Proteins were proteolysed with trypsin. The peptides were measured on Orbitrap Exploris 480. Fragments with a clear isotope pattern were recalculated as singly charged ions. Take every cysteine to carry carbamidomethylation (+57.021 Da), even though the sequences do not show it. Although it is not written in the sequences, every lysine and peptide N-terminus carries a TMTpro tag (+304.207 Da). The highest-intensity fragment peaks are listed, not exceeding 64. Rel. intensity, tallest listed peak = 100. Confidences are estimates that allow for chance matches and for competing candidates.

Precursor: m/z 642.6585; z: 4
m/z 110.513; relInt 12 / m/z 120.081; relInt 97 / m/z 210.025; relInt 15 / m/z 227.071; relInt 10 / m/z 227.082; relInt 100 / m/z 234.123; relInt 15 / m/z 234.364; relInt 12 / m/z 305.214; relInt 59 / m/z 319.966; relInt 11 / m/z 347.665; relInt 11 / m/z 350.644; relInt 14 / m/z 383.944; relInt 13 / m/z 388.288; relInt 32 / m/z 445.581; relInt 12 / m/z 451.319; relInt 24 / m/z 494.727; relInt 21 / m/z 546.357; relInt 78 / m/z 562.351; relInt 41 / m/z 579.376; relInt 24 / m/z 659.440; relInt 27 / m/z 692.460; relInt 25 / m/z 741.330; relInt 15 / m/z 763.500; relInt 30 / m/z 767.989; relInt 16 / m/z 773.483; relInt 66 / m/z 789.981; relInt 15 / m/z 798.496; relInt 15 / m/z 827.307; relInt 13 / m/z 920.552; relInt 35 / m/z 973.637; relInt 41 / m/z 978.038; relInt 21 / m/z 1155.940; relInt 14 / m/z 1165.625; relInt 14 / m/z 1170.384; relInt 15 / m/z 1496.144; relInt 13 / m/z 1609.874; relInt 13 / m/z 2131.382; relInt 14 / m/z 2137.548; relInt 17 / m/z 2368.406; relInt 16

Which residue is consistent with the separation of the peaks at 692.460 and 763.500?
Gap: 71.040 | Match: alanine (A) | Residue mass: 71.037

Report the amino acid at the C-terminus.
Lysine, i.e. K.

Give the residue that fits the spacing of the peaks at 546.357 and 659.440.
A difference of 113.083 is observed; it matches leucine or isoleucine (L/I), residue mass 113.084.

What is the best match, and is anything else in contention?
IGALNFLEKPIALQK
Estimated confidence: almost certain, 99%

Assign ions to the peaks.
m/z 120.081: Imm-F
m/z 305.214: tag ion
m/z 451.319: y1
m/z 546.357: b3
m/z 562.351: y2-NH3
m/z 579.376: y2
m/z 659.440: b4
m/z 692.460: y3
m/z 763.500: y4
m/z 767.989: y8²⁺
m/z 773.483: b5
m/z 920.552: b6
m/z 973.637: y6

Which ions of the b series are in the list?
b3, b4, b5 and b6.

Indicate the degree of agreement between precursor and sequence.
Error in ppm: +0.7 (calculated m/z 642.6581).